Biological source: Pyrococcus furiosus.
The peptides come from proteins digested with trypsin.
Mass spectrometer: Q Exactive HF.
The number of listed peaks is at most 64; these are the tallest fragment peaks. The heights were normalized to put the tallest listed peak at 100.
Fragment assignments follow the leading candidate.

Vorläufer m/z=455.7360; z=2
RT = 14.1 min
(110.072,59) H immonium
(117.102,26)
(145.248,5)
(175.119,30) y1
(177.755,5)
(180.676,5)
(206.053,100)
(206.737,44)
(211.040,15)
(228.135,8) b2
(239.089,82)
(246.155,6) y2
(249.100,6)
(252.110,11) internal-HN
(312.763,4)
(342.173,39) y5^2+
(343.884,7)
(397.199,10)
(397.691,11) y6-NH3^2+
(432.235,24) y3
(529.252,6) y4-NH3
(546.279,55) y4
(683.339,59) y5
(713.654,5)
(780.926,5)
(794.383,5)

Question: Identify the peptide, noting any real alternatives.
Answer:
- VQHNWAR	0.99

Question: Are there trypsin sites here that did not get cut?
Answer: Missed cleavages: none.

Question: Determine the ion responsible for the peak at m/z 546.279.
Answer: The peak at m/z 546.279 belongs to y4, i.e. the last 4 residues (NWAR), charge 1+.